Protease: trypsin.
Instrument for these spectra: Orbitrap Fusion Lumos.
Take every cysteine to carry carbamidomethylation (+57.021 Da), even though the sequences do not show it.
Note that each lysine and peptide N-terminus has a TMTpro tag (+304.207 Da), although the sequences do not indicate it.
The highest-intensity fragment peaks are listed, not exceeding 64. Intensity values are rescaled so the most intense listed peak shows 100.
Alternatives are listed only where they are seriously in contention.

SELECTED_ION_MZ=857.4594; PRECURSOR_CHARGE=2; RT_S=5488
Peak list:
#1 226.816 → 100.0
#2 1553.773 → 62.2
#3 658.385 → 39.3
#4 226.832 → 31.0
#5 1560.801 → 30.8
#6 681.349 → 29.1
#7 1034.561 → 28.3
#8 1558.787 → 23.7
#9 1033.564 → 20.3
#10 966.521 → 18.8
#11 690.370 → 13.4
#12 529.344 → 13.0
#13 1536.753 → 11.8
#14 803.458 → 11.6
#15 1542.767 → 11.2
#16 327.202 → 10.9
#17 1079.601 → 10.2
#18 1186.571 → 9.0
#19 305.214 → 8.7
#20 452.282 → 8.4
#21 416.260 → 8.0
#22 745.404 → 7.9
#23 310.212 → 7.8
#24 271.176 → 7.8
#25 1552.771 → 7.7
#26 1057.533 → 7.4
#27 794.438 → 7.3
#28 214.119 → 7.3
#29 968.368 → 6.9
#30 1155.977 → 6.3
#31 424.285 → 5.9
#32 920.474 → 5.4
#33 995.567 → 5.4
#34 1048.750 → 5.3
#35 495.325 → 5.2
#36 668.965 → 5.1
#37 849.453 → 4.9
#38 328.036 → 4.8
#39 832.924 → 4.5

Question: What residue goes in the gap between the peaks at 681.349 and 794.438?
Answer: They sit 113.089 apart, and that matches leucine or isoleucine (L/I) (residue mass 113.084).

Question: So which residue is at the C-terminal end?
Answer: The residue is arginine (R).

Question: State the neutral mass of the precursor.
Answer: It is 1712.904 Da, since (m/z − 1.00728) × 2 gives that value.

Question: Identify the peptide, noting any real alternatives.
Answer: FNDIFDELGALR
Probability: 99%
Close rivals: n/a

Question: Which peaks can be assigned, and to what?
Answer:
271.18  y2-17
305.21  intact tag
416.26  y4
424.29  a1
452.28  b1
529.34  y5
658.39  y6
681.35  b3
794.44  b4
920.47  y8
1033.56  y9

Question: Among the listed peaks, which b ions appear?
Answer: b1, b3 and b4.